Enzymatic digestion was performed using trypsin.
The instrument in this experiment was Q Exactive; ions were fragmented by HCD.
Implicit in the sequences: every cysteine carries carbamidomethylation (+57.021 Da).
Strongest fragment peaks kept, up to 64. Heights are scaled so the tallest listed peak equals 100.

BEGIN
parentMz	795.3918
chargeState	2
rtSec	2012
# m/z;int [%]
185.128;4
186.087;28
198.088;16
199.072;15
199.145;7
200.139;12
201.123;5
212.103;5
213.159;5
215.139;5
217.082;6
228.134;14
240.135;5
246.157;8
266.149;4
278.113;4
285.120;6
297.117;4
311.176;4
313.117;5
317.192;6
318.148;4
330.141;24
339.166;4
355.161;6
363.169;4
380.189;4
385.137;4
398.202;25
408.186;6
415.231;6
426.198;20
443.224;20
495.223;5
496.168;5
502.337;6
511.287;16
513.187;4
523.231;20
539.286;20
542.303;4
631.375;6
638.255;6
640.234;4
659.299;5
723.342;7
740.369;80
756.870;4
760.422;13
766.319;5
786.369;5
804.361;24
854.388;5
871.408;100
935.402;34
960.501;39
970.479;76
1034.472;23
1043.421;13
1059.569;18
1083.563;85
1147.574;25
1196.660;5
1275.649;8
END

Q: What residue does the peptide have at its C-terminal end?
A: Arginine, written R.

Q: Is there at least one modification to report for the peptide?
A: Yes. Reportable: oxidation on M11.

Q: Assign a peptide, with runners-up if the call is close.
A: {"GSANILVMPNM(ox)EAAR": "95%"}

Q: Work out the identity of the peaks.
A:
y2: 246.16
y3: 317.19
y7: 804.36
y8: 935.40
y9: 1034.47
y10: 1147.57
b4: 330.14
b5: 443.22
y7-CH4SO: 740.37
y7-H2O: 786.37
y8-CH4SO: 871.41
y9-CH4SO: 970.48
y10-CH4SO: 1083.56
b3-H2O: 198.09
b4-NH3: 313.12
b5-NH3: 426.20
b6-NH3: 539.29
a5: 415.23